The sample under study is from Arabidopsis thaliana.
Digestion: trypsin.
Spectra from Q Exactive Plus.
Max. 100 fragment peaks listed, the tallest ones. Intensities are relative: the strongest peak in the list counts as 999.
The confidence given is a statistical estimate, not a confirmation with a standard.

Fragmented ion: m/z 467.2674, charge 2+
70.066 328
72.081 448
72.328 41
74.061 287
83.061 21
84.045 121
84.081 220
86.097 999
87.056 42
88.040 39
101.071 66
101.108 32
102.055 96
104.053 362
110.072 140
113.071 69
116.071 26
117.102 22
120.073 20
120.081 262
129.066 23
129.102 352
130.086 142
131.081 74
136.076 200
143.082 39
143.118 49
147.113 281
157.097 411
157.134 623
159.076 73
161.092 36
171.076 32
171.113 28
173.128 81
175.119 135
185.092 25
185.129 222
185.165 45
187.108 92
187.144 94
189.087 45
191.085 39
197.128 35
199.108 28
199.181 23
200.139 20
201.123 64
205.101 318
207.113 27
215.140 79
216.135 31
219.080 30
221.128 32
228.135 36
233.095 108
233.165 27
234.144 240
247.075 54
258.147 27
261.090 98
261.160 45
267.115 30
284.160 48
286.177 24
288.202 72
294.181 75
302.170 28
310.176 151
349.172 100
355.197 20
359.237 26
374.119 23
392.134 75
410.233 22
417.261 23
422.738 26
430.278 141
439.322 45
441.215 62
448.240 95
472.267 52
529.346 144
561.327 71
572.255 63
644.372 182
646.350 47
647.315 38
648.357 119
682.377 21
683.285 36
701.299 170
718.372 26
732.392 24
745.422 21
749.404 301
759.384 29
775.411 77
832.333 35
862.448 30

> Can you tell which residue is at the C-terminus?
K (lysine).

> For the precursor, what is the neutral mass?
Neutral mass = 2 × (m/z − 1.00728) = 932.520 Da.

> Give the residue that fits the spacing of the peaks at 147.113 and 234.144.
The residue matching the gap of 87.031 is serine (S), residue mass 87.032.

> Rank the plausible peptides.
ALTSLVDSK
Confidence in the match: very strong, 99%

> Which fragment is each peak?
immonium V	72.08
immonium T	74.06
immonium K-NH3	84.08
immonium L/I	86.10
immonium D	88.04
immonium K	101.11
y_1-H2O	129.10
y_1-NH3	130.09
y_1	147.11
a_2	157.13
b_2	185.13
y_2-H2O	216.14
y_2	234.14
internal LTS-H2O	284.16
b_3	286.18
internal LTS	302.17
y_3	349.17
b_4-H2O	355.20
y_8-H2O²⁺	422.74
y_4	448.24
y_5	561.33
y_6	648.36
b_7-H2O	682.38
y_7	749.40

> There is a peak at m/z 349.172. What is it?
Ion y_3 is the peak at m/z 349.172: the last 3 residues (DSK), charge 1+.

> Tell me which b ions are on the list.
b2 and b3.

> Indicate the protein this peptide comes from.
Probable disease resistance protein At5g45510 (At5g45510, Q8VZC7), residues 1044 to 1052 (shared; other genes: 1).